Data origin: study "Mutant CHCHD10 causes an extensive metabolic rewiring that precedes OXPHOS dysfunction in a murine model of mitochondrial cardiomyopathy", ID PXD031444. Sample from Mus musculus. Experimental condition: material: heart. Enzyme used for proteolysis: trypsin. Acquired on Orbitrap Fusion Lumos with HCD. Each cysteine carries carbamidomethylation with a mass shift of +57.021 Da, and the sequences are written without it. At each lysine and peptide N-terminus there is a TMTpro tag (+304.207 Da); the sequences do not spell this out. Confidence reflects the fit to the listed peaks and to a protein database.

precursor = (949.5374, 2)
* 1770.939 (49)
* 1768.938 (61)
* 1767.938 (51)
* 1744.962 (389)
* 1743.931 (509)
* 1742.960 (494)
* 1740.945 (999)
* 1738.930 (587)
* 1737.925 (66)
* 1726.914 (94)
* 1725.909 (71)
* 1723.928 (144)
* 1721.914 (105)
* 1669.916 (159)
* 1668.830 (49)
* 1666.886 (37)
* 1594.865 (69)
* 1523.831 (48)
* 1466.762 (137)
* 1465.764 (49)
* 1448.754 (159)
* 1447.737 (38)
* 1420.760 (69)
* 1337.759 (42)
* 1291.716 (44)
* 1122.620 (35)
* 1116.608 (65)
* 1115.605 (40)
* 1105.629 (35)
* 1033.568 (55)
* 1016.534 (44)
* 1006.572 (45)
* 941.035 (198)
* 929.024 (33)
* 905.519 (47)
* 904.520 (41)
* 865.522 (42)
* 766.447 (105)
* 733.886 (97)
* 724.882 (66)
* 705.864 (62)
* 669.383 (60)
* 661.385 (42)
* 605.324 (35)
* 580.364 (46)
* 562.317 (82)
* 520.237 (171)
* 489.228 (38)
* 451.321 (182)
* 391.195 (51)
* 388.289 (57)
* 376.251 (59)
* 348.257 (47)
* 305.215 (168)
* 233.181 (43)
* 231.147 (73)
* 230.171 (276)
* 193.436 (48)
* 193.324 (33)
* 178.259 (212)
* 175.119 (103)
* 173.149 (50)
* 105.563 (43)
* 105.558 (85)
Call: AGEVSREVWEK, probability 0.99
Modified residues: only the fixed ones | Theoretical neutral mass: 1897.0555 Da | Bonds covered: 8 of 10 | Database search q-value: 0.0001 | From protein: Long-chain specific acyl-CoA dehydrogenase, mitochondrial (Acadl, P51174) | Protein's organism: Mus musculus | Order taken from the database: G2-E3, S5-R6
Fragment ions: 451.321 = y1+, 580.364 = y2+, 766.447 = y3+, 865.522 = y4+, 376.251 = b1+, 562.317 = b3+, 661.385 = b4+, 904.520 = b6+, 1033.568 = b7+, 1447.737 = b10+, 1448.754 = y9-NH3+, 724.882 = y9-NH3++, 1016.534 = b7-NH3+, 1115.605 = b8-NH3+, 348.257 = a1+, 941.035 = p-NH3++, 305.215 = cleaved tag, 905.519 = b6+ M+1